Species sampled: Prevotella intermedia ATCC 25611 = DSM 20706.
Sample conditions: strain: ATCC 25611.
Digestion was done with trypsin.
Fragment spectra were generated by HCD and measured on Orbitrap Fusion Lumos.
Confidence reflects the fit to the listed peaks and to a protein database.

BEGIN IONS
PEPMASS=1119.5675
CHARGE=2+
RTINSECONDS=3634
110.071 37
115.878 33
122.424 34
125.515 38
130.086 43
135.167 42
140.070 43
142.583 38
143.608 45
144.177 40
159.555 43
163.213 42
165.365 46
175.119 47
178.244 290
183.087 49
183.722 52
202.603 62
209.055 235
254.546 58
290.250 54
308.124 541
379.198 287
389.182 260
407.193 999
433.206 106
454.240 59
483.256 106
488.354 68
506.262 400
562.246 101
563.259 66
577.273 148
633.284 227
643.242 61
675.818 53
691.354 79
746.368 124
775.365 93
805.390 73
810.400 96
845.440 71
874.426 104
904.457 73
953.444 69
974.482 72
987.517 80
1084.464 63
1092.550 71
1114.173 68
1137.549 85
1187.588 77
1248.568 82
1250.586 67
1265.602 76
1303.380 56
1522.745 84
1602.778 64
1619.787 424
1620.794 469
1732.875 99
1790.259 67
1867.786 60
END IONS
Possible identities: {"EGVVVLPSGLQYEVIAEGNDK with a sodium ion in place of a proton (+21.982 Da) (unlocalised)": "90%"}
Annotated peaks:
y1-NH3 130.09
b2 209.06
b3 308.12
a4 379.20
b4-H2O 389.18
b4 407.19
y4 433.21
internal PSGLQ 483.26
b5 506.26
y5 562.25
y6 633.28
y7 746.37
y15++ 810.40
y8 845.44
y9 974.48
y10 1137.55
y11-NH3 1248.57
y11 1265.60
y14 1522.75
y15-NH3 1602.78
y15 1619.79
y15 isotope 1620.79
y16 1732.88